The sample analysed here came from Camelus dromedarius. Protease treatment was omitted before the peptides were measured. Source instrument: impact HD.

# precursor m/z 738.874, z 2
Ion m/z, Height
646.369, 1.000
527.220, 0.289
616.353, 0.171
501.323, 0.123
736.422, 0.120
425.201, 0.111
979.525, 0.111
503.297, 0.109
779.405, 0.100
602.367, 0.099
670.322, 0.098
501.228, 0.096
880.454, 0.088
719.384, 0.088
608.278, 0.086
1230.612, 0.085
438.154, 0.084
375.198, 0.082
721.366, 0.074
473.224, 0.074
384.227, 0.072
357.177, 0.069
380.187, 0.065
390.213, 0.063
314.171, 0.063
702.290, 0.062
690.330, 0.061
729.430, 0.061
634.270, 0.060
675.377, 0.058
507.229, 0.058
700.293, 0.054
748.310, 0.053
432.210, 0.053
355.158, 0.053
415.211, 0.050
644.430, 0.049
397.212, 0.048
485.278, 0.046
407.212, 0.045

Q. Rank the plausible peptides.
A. MKKLDLNSDGQLD
ID confidence: 99%
Alternatives: nothing close

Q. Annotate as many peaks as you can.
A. y3-H2O at 357.177, y4 at 432.210, b4 at 501.323, b5 at 616.353, y6 at 634.270, b6 at 729.430, y7 at 748.310, b11 at 1230.612

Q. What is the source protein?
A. Protein S100 (Cadr_000024812, A0A5N4CPZ2), residues 64 to 76; the same sequence is also encoded elsewhere (other genes: 1).

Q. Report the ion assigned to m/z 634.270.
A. The peak at m/z 634.270 is y6: the last 6 residues (SDGQLD), charge 1+.

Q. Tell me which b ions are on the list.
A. b4, b5, b6 and b11.

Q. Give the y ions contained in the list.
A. y4, y6 and y7.